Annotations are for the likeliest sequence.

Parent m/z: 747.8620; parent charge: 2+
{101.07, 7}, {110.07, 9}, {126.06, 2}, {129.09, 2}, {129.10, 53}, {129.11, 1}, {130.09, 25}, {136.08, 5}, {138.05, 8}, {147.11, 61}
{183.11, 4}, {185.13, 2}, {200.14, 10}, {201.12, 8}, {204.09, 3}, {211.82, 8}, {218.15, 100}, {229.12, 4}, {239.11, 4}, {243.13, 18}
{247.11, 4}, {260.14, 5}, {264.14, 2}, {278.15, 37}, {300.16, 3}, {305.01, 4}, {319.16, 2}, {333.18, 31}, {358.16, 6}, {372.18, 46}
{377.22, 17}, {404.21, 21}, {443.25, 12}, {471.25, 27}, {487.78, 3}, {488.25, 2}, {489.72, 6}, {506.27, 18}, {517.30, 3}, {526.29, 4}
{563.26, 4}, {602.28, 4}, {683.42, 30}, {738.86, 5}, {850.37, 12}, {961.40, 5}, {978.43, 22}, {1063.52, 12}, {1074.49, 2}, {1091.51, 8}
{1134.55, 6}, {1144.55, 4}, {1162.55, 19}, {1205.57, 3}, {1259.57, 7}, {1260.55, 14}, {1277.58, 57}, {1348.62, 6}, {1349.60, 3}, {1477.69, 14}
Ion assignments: 147.11 = y1 +K, 218.15 = y2 +A, 333.18 = y3 +D, 404.21 = y4 +A, 517.30 = y5 +L, 563.26 = b4, 850.37 = b7 +ASE, 978.43 = b8 +Q, 489.72 = b8 2+, 1091.51 = b9 +L, 1162.55 = b10 +A, 1277.58 = b11 +D, 1348.62 = b12 +A, 129.10 = y1-H2O, 130.09 = y1-NH3, 200.14 = y2-H2O, 201.12 = y2-NH3, 961.40 = b8-NH3, 1074.49 = b9-NH3, 1144.55 = b10-H2O, 1259.57 = b11-H2O, 1260.55 = b11-NH3, 101.07 = a1, 264.14 = a2, 1063.52 = a9, 1134.55 = a10, 738.86 = precursor-H2O 2+, 185.13 = int LA, 300.16 = int LAD, 129.11 = imm(R), 136.08 = imm(Y)
ID: QYRDASEQLADAK
Chance of being right: 0.99
Alternative assignments: -
Precursor error: -1.1 ppm | Share of listed intensity explained: 63% | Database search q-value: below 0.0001 | Protein: Peptide chain release factor 1 (prfA, P45872) | Position in protein: 50-62 | Protein's organism: Bacillus subtilis | Neutral mass: 1493.709 Da

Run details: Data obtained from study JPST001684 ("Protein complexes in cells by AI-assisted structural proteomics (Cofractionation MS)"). Organism: Bacillus subtilis subsp. subtilis str. 168. The sample: strain: 168. The digest was prepared with trypsin. The peptides were measured on Q Exactive.